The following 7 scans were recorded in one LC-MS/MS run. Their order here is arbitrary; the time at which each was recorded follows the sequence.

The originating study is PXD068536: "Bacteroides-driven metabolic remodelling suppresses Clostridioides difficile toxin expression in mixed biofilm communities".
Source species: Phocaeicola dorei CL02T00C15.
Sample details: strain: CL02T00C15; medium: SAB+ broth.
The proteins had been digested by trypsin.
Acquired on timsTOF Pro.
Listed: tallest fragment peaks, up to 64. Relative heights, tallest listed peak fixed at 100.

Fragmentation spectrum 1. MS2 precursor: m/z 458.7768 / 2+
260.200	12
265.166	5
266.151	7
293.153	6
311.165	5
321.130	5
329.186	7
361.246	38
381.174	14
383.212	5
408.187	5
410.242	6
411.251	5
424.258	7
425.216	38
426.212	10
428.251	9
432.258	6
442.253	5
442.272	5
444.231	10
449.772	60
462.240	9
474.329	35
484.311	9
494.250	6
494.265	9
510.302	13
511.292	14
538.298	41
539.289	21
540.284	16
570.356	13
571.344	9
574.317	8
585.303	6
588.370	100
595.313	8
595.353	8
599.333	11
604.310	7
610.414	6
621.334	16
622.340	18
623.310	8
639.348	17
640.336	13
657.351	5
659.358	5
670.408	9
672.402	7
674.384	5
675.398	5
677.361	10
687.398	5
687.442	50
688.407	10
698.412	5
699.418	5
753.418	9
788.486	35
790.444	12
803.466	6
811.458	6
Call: QTVNITLK
Probability correct: 99%
Runners-up: none close
Marked peaks: 260.200 is y2, 361.246 is y3, 474.329 is y4, 588.370 is y5, 687.442 is y6, 788.486 is y7, 329.186 is b3, 657.351 is b6, 570.356 is y5-H2O, 571.344 is y5-NH3, 670.408 is y6-NH3, 425.216 is b4-H2O, 538.298 is b5-H2O, 539.289 is b5-NH3, 639.348 is b6-H2O, 640.336 is b6-NH3, 753.418 is b7-NH3, 449.772 is precursor-H2O²⁺, 428.251 is internal TVNI
RT (min): 32.7

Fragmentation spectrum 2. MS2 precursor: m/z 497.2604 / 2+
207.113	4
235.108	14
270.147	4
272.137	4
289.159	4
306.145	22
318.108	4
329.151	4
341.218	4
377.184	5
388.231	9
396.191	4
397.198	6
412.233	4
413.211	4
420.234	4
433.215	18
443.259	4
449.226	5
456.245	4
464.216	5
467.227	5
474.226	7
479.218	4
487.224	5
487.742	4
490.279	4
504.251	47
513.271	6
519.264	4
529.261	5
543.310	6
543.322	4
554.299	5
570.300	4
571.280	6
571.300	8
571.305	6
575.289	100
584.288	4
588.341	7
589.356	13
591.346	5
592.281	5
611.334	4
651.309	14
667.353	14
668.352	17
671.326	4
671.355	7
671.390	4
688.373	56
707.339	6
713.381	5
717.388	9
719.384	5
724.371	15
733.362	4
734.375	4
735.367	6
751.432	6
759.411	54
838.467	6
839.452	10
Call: AYAIAASGNR
Probability correct: 99%
Runners-up: none close
Marked peaks: 289.159 is y2, 433.215 is y4, 504.251 is y5, 575.289 is y6, 688.373 is y7, 759.411 is y8, 235.108 is b2, 306.145 is b3, 272.137 is y2-NH3, 487.224 is y5-NH3, 207.113 is a2
RT (min): 24.5

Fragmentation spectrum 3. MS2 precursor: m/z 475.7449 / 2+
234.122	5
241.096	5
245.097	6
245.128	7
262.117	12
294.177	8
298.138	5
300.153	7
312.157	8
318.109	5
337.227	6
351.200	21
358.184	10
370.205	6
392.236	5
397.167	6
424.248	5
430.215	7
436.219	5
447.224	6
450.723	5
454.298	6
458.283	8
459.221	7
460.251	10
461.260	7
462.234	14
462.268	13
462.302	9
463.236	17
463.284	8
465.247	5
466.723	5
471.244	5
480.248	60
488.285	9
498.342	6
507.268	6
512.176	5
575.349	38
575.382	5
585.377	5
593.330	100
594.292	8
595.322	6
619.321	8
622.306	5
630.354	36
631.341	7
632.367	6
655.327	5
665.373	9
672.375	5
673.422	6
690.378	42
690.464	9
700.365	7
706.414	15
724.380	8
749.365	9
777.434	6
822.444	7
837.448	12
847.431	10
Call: EDILEGFK
Probability correct: 99%
Runners-up: none close
Marked peaks: 294.177 is y2, 351.200 is y3, 480.248 is y4, 593.330 is y5, 706.414 is y6, 471.244 is b4, 462.234 is y4-H2O, 300.153 is internal LEG, 447.224 is internal LEGF
RT (min): 42.3

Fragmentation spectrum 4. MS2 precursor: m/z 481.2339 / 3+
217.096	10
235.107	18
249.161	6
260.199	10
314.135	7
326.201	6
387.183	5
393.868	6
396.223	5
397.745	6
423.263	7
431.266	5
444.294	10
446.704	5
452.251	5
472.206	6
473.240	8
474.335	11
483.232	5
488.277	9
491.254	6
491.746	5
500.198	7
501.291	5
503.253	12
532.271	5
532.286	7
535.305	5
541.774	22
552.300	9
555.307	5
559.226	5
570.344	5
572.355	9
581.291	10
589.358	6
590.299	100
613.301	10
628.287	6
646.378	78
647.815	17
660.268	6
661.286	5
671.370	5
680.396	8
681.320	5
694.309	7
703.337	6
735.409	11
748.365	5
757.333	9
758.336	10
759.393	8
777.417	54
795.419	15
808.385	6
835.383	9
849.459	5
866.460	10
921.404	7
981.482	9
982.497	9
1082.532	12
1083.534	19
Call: FDPTDADKEYLK
Probability correct: 99%
Runners-up: none close
Marked peaks: 260.199 is y2, 423.263 is y3, 552.300 is y4, 680.396 is y5, 795.419 is y6, 866.460 is y7, 981.482 is y8, 491.254 is y8²⁺, 1082.532 is y9, 541.774 is y9²⁺, 590.299 is y10²⁺, 393.868 is y10³⁺, 647.815 is y11²⁺, 777.417 is y6-H2O, 581.291 is y10-H2O²⁺, 235.107 is a2, 314.135 is internal DPT, 500.198 is internal PTDAD
RT (min): 34.2

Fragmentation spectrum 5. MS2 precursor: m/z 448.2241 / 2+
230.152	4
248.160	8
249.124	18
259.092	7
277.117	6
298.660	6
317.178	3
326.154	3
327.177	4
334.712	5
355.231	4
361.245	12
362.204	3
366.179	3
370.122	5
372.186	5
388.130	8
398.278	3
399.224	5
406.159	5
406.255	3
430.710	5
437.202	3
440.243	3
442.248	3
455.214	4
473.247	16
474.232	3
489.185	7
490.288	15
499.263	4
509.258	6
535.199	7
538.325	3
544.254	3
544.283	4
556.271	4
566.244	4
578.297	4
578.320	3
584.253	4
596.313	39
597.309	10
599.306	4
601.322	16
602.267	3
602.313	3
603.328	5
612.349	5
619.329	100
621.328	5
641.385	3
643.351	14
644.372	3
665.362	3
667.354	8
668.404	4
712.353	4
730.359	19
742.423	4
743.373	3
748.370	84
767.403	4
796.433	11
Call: FEEELTK
Probability correct: 99%
Runners-up: none close
Marked peaks: 248.160 is y2, 361.245 is y3, 490.288 is y4, 619.329 is y5, 748.370 is y6, 277.117 is b2, 406.159 is b3, 535.199 is b4, 230.152 is y2-H2O, 601.322 is y5-H2O, 730.359 is y6-H2O, 366.179 is y6-NH3²⁺, 249.124 is a2, 259.092 is internal EE
RT (min): 26.9

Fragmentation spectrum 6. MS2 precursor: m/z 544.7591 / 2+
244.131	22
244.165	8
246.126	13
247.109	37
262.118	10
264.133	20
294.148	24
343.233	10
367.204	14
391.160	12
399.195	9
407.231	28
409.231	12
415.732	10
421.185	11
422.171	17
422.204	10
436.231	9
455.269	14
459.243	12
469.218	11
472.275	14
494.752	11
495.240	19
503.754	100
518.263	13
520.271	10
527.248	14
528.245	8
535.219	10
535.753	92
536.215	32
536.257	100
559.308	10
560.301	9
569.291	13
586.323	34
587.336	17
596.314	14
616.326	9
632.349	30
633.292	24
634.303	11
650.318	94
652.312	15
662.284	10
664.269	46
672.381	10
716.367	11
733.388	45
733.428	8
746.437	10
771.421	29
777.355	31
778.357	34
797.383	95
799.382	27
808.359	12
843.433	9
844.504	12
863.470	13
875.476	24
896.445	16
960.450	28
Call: QYFNELM(ox)K
Probability correct: 99%
Runners-up: none close
Marked peaks: 294.148 is y2, 407.231 is y3, 650.318 is y5, 797.383 is y6, 399.195 is y6²⁺, 960.450 is y7, 343.233 is y3-CH4SO, 472.275 is y4-CH4SO, 518.263 is y4-H2O, 586.323 is y5-CH4SO, 633.292 is y5-NH3, 733.388 is y6-CH4SO, 896.445 is y7-CH4SO, 421.185 is b3-H2O, 422.171 is b3-NH3, 536.215 is b4-NH3, 664.269 is b5-H2O, 777.355 is b6-H2O, 264.133 is a2, 535.753 is precursor-H2O²⁺, 391.160 is internal FNE, 536.257 is precursor-H2O²⁺ isotope
RT (min): 33.1

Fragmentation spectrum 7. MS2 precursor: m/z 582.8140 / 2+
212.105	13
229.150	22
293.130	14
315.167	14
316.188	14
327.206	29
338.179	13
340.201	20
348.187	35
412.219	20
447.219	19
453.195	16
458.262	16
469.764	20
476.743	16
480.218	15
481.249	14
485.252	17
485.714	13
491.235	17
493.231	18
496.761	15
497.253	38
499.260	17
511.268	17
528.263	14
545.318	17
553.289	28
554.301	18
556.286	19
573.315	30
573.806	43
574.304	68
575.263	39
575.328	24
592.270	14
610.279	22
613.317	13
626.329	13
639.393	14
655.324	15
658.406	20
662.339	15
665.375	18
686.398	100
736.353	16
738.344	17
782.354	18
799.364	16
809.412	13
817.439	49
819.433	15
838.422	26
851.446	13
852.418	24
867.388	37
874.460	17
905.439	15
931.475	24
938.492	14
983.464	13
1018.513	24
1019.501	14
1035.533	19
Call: RPFTAIMGGSK
Probability correct: 99%
Runners-up: none close
Marked peaks: 348.187 is y4, 573.315 is b5, 686.398 is b6, 817.439 is b7, 874.460 is b8, 931.475 is b9, 1018.513 is b10, 485.252 is b4-NH3, 556.286 is b5-NH3, 545.318 is a5, 658.406 is a6, 573.806 is precursor-H2O²⁺, 574.304 is precursor-NH3²⁺
RT (min): 32.3